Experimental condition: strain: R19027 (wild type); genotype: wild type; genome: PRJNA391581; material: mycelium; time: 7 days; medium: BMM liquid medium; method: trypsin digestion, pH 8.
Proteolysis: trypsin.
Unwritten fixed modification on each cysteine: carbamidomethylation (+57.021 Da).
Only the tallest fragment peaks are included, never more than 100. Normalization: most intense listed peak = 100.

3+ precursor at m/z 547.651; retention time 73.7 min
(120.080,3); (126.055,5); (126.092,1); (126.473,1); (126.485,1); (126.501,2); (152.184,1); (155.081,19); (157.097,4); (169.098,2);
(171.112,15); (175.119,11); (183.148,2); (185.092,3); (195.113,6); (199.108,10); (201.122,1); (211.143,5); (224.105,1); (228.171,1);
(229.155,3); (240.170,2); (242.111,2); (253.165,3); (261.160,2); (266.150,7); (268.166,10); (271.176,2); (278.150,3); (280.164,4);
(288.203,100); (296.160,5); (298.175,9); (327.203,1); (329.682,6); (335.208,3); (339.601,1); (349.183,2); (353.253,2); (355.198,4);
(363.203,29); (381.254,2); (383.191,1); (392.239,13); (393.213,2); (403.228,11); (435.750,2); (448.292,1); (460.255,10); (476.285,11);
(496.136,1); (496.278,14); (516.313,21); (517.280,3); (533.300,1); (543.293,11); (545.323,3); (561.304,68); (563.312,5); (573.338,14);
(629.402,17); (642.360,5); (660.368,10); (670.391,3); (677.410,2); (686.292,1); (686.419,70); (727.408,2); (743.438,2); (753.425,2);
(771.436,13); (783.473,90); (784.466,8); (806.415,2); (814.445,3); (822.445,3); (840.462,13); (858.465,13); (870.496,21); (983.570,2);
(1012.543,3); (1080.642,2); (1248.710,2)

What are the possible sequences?
TPPPPAPLSPGLIDLR
Reliability: confident

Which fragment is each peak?
ion	m/z
y2	288.203
y7	783.473
y6	686.419
b6	561.304
internal-PPPA	363.203
y8	870.496
y4	516.313
internal-PG	155.081
y5	629.402
a2	171.112
internal-PPPAPL	573.338
internal-PGLID	496.278
y7²⁺	392.239
b8	771.436
b9	858.465
b9-H2O	840.462
internal-PPAPL	476.285
y1	175.119
y3	403.228
b6-H2O	543.293
internal-PPPPA	460.255
a3	268.166
b2	199.108
internal-PLS	298.175
internal-PPA	266.150
internal-PP	195.113
b3	296.160
internal-PL	211.143
internal-PLS-H2O	280.164
internal-LSPG	355.198
internal-SP-CO	157.097
b3-H2O	278.150
internal-SP	185.092
b11	1012.543
internal-PA	169.098
b4	393.213
b8-H2O	753.425
y12	1248.710
y10	1080.642
internal-PL-CO	183.148
y9	983.570
y2-NH3	271.176
y8²⁺	435.750
internal-SPG	242.111
internal-LS	201.122